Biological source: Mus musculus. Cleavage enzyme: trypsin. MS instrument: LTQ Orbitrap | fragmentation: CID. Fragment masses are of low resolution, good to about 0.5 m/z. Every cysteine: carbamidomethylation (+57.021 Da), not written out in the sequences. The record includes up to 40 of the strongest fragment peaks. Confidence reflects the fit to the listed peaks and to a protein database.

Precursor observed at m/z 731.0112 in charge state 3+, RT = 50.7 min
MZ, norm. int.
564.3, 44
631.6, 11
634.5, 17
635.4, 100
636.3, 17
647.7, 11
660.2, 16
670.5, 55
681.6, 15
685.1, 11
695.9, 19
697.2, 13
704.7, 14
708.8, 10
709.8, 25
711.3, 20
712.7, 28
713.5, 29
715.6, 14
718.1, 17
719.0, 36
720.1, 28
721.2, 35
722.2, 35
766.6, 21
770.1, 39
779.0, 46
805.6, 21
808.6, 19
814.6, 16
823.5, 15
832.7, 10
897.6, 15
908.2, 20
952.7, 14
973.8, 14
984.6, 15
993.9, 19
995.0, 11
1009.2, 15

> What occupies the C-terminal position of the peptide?
Arginine, i.e. R.

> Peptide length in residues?
Residues: 19.

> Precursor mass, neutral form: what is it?
2190.012 Da, from (m/z − 1.00728) × 3.

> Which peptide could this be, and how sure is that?
VKDSTEYTGPESYVAEM[Oxidation]IR 99%

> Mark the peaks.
[(564.3, "y4"), (634.5, "y11++"), (635.4, "y5"), (636.3, "y5 13C"), (647.7, "b12++"), (685.1, "y12++"), (766.6, "y13++"), (770.1, "b14-H2O++"), (779.0, "b14++"), (814.6, "b15++"), (823.5, "b7"), (897.6, "y7"), (952.7, "b17++"), (984.6, "y8"), (1009.2, "b18++")]

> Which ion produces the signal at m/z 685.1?
m/z 685.1 corresponds to y12++, i.e. the last 12 residues (TGPESYVAEMIR), charge 2+.

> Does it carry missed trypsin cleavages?
The chain stayed uncut after K2, which makes 1.